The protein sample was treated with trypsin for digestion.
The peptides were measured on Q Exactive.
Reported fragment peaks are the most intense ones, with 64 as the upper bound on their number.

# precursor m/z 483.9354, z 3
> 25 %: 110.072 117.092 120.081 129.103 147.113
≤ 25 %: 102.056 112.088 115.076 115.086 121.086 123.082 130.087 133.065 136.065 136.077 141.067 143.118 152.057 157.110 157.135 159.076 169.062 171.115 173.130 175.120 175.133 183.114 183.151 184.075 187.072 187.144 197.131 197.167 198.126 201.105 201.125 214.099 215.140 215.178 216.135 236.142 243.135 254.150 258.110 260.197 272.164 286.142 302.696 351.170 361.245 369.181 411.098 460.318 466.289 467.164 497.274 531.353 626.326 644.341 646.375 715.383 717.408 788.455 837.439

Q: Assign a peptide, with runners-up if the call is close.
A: EGISKFAADAVTLK
Assignment confidence: high, 99%
Also possible: nothing close

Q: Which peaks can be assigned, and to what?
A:
102.056  a1
120.081  immonium F
121.086  immonium F isotope
129.103  y1-H2O
130.087  y1-NH3
147.113  y1
159.076  a2
169.062  b2-H2O
187.072  b2
258.110  internal-AAD
260.197  y2
272.164  a3
286.142  internal-DAV
361.245  y3
369.181  b4-H2O
460.318  y4
497.274  b5-H2O
531.353  y5
644.341  b6-H2O
646.375  y6
715.383  b7-H2O
717.408  y7
788.455  y8

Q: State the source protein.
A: Transaldolase (NCU02136, Q7SE40), residues 302 to 315.

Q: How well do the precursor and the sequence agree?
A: Calculated m/z: 483.9364; error: -2.2 ppm.

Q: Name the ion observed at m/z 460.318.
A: At m/z 460.318 the ion is y4, which denotes the last 4 residues (VTLK), charge 1+.